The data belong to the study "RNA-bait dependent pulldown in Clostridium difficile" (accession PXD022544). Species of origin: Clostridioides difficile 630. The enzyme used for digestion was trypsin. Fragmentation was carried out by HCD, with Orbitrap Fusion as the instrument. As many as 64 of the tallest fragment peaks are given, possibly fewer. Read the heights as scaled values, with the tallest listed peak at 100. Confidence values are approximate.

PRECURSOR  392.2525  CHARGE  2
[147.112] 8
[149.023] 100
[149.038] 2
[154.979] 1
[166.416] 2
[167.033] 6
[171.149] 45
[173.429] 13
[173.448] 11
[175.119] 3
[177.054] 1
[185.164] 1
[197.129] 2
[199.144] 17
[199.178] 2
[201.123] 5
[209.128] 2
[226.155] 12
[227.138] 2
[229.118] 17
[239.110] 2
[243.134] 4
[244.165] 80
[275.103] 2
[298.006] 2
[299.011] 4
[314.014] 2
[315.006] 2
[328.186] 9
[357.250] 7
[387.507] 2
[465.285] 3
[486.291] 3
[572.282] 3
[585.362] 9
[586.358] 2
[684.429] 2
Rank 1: VVVEIPK
Assignment confidence: 0.99
Formula: C37H66N8O10 | Monoisotopic mass: 782.4902 Da | Precursor mass error: +0.3 ppm | Matched intensity: 56% | Backbone bonds with an ion: 6 of 6 | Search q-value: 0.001 | Protein's organism: Clostridioides difficile | Observed mass: 782.490 Da | Residues whose order the peaks leave open: none
Fragment matches: 147.112 = y1, 171.149 = a2, 199.144 = b2, 201.123 = internal VE-CO, 226.155 = y2-H2O, 227.138 = y2-NH3, 229.118 = internal VE, 243.134 = internal EI, 244.165 = y2, 328.186 = internal VVE, 357.250 = y3, 486.291 = y4, 585.362 = y5, 684.429 = y6